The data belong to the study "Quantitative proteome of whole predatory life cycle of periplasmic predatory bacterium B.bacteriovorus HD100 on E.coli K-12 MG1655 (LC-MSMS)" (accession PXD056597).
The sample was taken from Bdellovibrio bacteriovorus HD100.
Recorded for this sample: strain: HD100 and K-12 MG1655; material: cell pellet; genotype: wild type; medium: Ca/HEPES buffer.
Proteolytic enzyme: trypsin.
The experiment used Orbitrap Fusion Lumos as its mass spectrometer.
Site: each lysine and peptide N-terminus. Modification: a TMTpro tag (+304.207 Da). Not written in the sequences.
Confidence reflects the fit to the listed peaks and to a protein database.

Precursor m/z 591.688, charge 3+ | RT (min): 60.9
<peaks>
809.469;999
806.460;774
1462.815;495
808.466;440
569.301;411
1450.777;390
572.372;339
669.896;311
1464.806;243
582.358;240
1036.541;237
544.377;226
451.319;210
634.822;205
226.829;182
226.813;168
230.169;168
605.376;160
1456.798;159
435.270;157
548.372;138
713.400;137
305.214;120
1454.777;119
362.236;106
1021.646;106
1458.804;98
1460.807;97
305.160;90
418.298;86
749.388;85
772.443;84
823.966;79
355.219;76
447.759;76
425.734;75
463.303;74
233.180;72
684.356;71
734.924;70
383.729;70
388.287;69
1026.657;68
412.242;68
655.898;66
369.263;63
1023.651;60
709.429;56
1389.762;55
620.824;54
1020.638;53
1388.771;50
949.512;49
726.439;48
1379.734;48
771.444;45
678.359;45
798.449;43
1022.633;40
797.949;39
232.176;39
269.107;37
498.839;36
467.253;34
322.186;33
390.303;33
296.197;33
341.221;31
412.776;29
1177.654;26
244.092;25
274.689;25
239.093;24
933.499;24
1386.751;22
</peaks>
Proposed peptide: KSTVANEIFR 0.90
PTMs: only the fixed ones; Formula: C67[13C]14H135N17[15N]4O22; Monoisotopic mass: 1772.0442 Da; Matched intensity: 15%; Cleavages seen: 8 of 9; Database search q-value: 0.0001; Source protein: Ribonuclease G (cafA, Q6MGS1); Protein positions: 431-440; Residues the ladder does not order: F9-R10
Interpreted peaks:
m/z 305.160: y2-NH3+
m/z 305.214: intact tag
m/z 322.186: y2+
m/z 369.263: b1++
m/z 412.776: b2++
m/z 435.270: y3+
m/z 463.303: b3++
m/z 605.376: b6++
m/z 669.896: b7++
m/z 678.359: y5+
m/z 726.439: b8++
m/z 749.388: y6+
m/z 949.512: y8+
m/z 1036.541: y9+